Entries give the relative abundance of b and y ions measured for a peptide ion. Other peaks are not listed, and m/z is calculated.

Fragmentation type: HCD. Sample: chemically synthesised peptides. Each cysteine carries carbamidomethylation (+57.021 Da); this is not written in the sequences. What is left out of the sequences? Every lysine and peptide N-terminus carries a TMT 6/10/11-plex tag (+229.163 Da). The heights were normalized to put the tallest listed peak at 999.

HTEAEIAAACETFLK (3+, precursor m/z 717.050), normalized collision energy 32
  334.682 → 80 [b4++]
  367.229 → 40 [b1]
  376.276 → 879 [y1]
  399.203 → 619 [b5++]
  455.745 → 769 [b6++]
  468.277 → 30 [b2]
  489.360 → 849 [y2]
  491.264 → 999 [b7++]
  513.778 → 20 [y6++]
  526.782 → 509 [b8++]
  549.297 → 50 [y7++]
  562.301 → 140 [b9++]
  597.319 → 110 [b3]
  636.428 → 529 [y3]
  642.316 → 30 [b10++]
  668.357 → 110 [b4]
  706.838 → 40 [b11++]
  737.476 → 539 [y4]
  757.361 → 50 [b12++]
  797.399 → 559 [b5]
  866.518 → 270 [y5]
  910.483 → 260 [b6]
  981.520 → 310 [b7]
  1026.549 → 320 [y6]
  1052.557 → 320 [b8]
  1097.586 → 150 [y7]
  1123.594 → 280 [b9]
  1168.623 → 60 [y8]
  1239.661 → 40 [y9]
  1412.668 → 20 [b11]

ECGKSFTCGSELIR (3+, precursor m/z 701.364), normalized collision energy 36
  175.119 → 679 [y1]
  288.203 → 60 [y2]
  359.213 → 190 [b1]
  401.287 → 220 [y3]
  467.265 → 120 [b4++]
  510.781 → 140 [b5++]
  519.243 → 70 [b2]
  530.330 → 30 [y4]
  576.265 → 20 [b3]
  584.315 → 170 [b6++]
  617.362 → 30 [y5]
  634.839 → 190 [b7++]
  674.383 → 110 [y6]
  714.854 → 90 [b8++]
  743.365 → 150 [b9++]
  786.881 → 280 [b10++]
  792.424 → 110 [y12++]
  834.414 → 140 [y7]
  851.402 → 999 [b11++]
  872.440 → 330 [y13++]
  907.945 → 400 [b12++]
  933.523 → 20 [b4]
  935.461 → 170 [y8]
  964.487 → 280 [b13++]
  1082.530 → 90 [y9]
  1169.562 → 140 [y10]
  1701.798 → 10 [b11]

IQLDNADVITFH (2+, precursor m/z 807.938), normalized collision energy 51
  156.077 → 999 [y1]
  303.145 → 70 [y2]
  343.254 → 440 [b1]
  471.313 → 589 [b2]
  584.397 → 130 [b3]
  699.424 → 250 [b4]
  813.467 → 110 [b5]
  884.504 → 30 [b6]
  999.531 → 150 [b7]

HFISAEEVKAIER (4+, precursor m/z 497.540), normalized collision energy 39
  175.119 → 220 [y1]
  184.118 → 70 [b1++]
  257.652 → 60 [b2++]
  304.162 → 30 [y2]
  314.194 → 20 [b3++]
  357.710 → 50 [b4++]
  367.229 → 999 [b1]
  417.246 → 30 [y3]
  423.274 → 70 [y5++]
  472.808 → 90 [y6++]
  488.283 → 60 [y4]
  514.298 → 480 [b2]
  537.329 → 120 [y7++]
  601.851 → 120 [y8++]
  627.382 → 50 [b3]
  637.369 → 110 [y9++]
  680.885 → 300 [y10++]
  714.414 → 30 [b4]
  737.427 → 20 [y11++]
  785.451 → 10 [b5]
  845.541 → 20 [y5]

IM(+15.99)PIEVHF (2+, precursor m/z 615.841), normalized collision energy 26
  303.145 → 539 [y2]
  343.254 → 40 [b1]
  402.214 → 150 [y3]
  490.290 → 60 [b2]
  531.256 → 30 [y4]
  533.302 → 629 [b7++]
  700.427 → 70 [b4]
  741.393 → 30 [y6]
  829.469 → 539 [b5]
  888.428 → 20 [y7]
  928.538 → 999 [b6]

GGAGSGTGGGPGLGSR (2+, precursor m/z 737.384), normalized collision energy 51
  175.119 → 999 [y1]
  262.151 → 200 [y2]
  287.192 → 519 [b1]
  319.172 → 210 [y3]
  344.213 → 679 [b2]
  350.690 → 60 [y8++]
  379.201 → 40 [y9++]
  415.250 → 559 [b3]
  432.257 → 110 [y4]
  472.272 → 609 [b4]
  489.278 → 70 [y5]
  559.304 → 480 [b5]
  586.331 → 200 [y6]
  616.325 → 460 [b6]
  643.352 → 100 [y7]
  700.374 → 100 [y8]
  717.373 → 230 [b7]
  757.395 → 150 [y9]
  774.394 → 240 [b8]
  831.416 → 440 [b9]
  858.443 → 50 [y10]
  888.437 → 599 [b10]
  915.464 → 40 [y11]
  985.490 → 20 [b11]
  1002.496 → 20 [y12]
  1042.511 → 60 [b12]
  1059.518 → 40 [y13]
  1130.555 → 20 [y14]
  1187.576 → 10 [y15]

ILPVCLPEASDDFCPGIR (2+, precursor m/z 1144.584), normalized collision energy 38
  175.119 → 110 [y1]
  288.203 → 10 [y2]
  343.254 → 999 [b1]
  442.277 → 150 [y4]
  456.338 → 669 [b2]
  553.391 → 40 [b3]
  602.308 → 30 [y5]
  652.460 → 80 [b4]
  749.376 → 320 [y6]
  812.490 → 100 [b5]
  864.403 → 160 [y7]
  925.574 → 50 [b6]
  979.430 → 10 [y8]
  1066.462 → 20 [y9]
  1137.499 → 40 [y10]
  1151.670 → 10 [b8]
  1363.595 → 110 [y12]
  1476.679 → 10 [y13]
  1636.709 → 10 [y14]
  1832.831 → 30 [y16]

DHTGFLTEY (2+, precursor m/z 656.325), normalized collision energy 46
  182.081 → 270 [y1]
  320.666 → 639 [b4++]
  345.197 → 999 [b1]
  394.200 → 80 [b5++]
  482.256 → 919 [b2]
  583.304 → 260 [b3]
  640.325 → 819 [b4]
  787.394 → 210 [b5]

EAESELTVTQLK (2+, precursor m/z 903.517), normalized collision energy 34
  359.213 → 679 [b1]
  376.276 → 999 [y1]
  430.250 → 360 [b2]
  489.360 → 539 [y2]
  559.292 → 699 [b3]
  617.418 → 390 [y3]
  646.325 → 270 [b4]
  718.466 → 819 [y4]
  775.367 → 749 [b5]
  817.534 → 380 [y5]
  888.451 → 569 [b6]
  918.582 → 509 [y6]
  989.499 → 500 [b7]
  1031.666 → 250 [y7]
  1088.567 → 250 [b8]
  1160.709 → 90 [y8]
  1189.615 → 190 [b9]
  1247.741 → 280 [y9]
  1317.674 → 180 [b10]
  1376.783 → 120 [y10]
  1430.758 → 150 [b11]
  1447.821 → 200 [y11]

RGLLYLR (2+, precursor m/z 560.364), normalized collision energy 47
  175.119 → 999 [y1]
  288.203 → 50 [y2]
  335.234 → 100 [b4++]
  386.271 → 80 [b1]
  416.766 → 100 [b5++]
  443.293 → 30 [b2]
  451.266 → 40 [y3]
  556.377 → 80 [b3]
  564.350 → 40 [y4]
  669.461 → 130 [b4]
  677.434 → 20 [y5]
  734.456 → 140 [y6]
  832.524 → 60 [b5]

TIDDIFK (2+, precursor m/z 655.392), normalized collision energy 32
  331.218 → 410 [b1]
  376.276 → 350 [y1]
  444.302 → 190 [b2]
  523.344 → 340 [y2]
  559.329 → 709 [b3]
  636.428 → 779 [y3]
  674.356 → 999 [b4]
  751.455 → 599 [y4]
  787.440 → 280 [b5]
  866.482 → 320 [y5]
  934.508 → 190 [b6]
  979.566 → 320 [y6]